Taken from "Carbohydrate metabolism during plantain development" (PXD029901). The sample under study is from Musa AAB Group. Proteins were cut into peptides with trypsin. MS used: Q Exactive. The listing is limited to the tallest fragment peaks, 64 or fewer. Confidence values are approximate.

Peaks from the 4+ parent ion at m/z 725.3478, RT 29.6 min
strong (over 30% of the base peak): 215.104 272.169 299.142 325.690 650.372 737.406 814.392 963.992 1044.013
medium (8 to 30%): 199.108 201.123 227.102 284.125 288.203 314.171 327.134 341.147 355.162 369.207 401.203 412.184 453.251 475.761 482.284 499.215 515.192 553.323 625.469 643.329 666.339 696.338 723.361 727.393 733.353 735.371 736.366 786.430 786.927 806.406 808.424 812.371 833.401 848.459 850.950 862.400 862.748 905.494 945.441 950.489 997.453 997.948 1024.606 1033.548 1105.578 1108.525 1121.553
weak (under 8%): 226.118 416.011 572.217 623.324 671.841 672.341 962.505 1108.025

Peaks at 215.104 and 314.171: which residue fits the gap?
The match is valine (V): gap 99.067, residue mass 99.068.

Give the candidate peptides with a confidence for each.
- VDVSGPEQC[+57.0215]PEEGRLPDAGPASPAGHLR, probability 99%

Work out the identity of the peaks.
{"internal PE-CO": 199.108, "b2": 215.104, "internal AGP": 226.118, "internal PE": 227.102, "internal GPE": 284.125, "y2": 288.203, "b3": 314.171, "y6++": 325.690, "internal PDAG": 341.147, "internal PEQ": 355.162, "y7++": 369.207, "b4": 401.203, "internal GPEQ": 412.184, "y9++": 453.251, "y4": 482.284, "internal PEQC[+57.0215]": 515.192, "y5": 553.323, "y13++": 623.324, "y6": 650.372, "y20+++": 696.338, "y7": 737.406, "y16++": 786.430, "y16++ isotope": 786.927, "b8": 812.371, "y23+++": 814.392, "y24+++": 833.401, "y17++": 850.950, "y25+++": 862.400, "y9": 905.494, "y10": 962.505, "y19++": 963.992, "b19++": 997.453, "b19++ isotope": 997.948, "y11": 1033.548, "y20++": 1044.013, "y21++": 1108.025}

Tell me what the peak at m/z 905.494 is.
Identity of m/z 905.494: y9 - the last 9 residues (PASPAGHLR), charge 1+.